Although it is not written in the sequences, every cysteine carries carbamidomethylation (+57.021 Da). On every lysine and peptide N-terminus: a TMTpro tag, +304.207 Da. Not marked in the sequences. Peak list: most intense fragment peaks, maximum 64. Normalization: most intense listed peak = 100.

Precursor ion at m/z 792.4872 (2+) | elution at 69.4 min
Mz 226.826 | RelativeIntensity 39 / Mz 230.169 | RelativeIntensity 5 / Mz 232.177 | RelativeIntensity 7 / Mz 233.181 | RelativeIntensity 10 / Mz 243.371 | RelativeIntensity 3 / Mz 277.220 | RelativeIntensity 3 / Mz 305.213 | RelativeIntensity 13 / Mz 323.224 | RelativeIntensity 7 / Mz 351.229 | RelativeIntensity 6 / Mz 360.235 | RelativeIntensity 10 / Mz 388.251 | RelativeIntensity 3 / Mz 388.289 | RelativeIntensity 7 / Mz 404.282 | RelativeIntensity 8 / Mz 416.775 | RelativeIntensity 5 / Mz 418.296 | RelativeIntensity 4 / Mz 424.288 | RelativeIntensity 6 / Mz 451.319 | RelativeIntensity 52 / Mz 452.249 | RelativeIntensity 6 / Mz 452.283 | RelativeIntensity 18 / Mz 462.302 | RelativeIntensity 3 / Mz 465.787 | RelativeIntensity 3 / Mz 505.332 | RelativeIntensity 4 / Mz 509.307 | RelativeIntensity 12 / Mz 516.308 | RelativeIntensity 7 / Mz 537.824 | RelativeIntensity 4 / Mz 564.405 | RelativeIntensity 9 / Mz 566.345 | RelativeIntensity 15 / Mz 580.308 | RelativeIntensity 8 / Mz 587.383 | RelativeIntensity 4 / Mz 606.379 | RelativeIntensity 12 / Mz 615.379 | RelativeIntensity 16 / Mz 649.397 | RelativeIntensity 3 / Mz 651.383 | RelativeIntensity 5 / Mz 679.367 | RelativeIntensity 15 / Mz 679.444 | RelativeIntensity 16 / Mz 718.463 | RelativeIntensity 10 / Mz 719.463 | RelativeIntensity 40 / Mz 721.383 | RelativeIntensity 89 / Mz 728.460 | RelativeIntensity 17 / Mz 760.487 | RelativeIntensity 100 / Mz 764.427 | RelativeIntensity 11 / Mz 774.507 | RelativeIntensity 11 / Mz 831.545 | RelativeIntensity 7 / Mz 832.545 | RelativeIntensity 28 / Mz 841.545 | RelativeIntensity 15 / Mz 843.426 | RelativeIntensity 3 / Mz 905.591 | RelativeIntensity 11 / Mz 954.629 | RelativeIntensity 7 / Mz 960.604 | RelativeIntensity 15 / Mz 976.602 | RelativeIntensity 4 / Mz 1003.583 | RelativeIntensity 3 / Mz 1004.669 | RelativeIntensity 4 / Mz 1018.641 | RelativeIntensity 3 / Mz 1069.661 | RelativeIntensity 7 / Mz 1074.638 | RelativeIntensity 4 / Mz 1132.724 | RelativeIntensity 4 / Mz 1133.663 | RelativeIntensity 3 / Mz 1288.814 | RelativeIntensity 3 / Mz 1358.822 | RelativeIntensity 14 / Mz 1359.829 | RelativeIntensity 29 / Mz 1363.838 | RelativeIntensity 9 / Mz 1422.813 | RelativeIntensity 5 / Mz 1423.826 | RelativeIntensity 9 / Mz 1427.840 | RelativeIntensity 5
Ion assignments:
451.319  y1 +K
566.345  y2 +D
905.591  y5 +ILL
1004.669  y6 +V
1132.724  y7 +Q
452.249  b1 +M(ox)
580.308  b2 +Q
679.367  b3 +V
1018.641  b6 +ILL
1133.663  b7 +D
774.507  y4-H2O
388.251  y4-NH3++
516.308  b2-CH4SO
615.379  b3-CH4SO
728.460  b4-CH4SO
841.545  b5-CH4SO
954.629  b6-CH4SO
1069.661  b7-CH4SO
651.383  a3
760.487  parent-CH4SO++
305.213  intact tag
Peptide matches: {"M(ox)QVILLDK": "99%"}
Modified residues: oxidation on M1
Molecular formula: C59[13C]14H128N12[15N]4O19S
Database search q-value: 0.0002
Precursor neutral mass: 1582.960 Da

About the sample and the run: Cleavage enzyme: trypsin. Source instrument: Orbitrap Fusion Lumos.